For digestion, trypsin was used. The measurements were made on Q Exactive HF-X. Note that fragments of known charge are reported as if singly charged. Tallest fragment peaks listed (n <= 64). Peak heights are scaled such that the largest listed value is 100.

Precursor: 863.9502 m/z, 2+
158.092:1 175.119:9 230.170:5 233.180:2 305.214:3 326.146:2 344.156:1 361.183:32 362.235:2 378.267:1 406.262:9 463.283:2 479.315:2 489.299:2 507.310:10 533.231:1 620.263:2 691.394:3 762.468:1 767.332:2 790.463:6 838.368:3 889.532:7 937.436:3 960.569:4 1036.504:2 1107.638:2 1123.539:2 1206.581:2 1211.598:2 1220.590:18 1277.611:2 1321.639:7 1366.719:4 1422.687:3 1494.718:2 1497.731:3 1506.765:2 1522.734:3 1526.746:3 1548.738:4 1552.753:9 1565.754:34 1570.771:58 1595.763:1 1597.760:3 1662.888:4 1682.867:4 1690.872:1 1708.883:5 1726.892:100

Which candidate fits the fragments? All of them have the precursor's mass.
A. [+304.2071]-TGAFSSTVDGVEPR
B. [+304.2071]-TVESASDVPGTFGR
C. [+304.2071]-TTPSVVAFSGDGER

Option C. Matched b and y ions: 5 for A, 4 for B and 19 for C.

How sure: 99%
Ion assignments: y1-NH3 (158.092), y1 (175.119), intact tag (305.214), y3-NH3 (344.156), y3 (361.183), a1 (378.267), b1 (406.262), a2 (479.315), b2-H2O (489.299), b2 (507.310), y5 (533.231), y6 (620.263), b4 (691.394), a5 (762.468), y7 (767.332), b5 (790.463), y8 (838.368), b6 (889.532), y9 (937.436), b7 (960.569), y10 (1036.504), b8 (1107.638), y11 (1123.539), y12 (1220.590), y13 (1321.639), b11 (1366.719), parent (1726.892)